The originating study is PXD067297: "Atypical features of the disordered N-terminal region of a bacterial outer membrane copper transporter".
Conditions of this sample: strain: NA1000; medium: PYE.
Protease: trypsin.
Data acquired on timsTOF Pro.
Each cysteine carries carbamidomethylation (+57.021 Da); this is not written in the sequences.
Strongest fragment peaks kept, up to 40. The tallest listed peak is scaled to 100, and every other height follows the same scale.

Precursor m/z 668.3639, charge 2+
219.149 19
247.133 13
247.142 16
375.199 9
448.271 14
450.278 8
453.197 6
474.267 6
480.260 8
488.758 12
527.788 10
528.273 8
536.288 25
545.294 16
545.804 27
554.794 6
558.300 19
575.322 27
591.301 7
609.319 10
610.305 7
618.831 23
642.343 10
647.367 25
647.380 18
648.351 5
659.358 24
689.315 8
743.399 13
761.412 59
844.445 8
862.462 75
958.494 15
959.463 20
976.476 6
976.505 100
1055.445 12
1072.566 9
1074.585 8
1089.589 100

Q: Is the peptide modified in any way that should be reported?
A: No, nothing to report.

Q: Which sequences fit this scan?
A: VFLNTNAQSTLK - 99%

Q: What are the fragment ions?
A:
219.149 → a2
247.142 → b2
375.199 → int. FLN
448.271 → y4
474.267 → b4
488.758 → y9^2+
536.288 → y10-18^2+
545.294 → y10^2+
558.300 → b5-17
575.322 → b5
618.831 → y11^2+
647.367 → y6
659.358 → prec-18^2+
743.399 → y7-18
761.412 → y7
844.445 → y8-18
862.462 → y8
958.494 → y9-18
959.463 → y9-17
976.505 → y9
1072.566 → y10-17
1089.589 → y10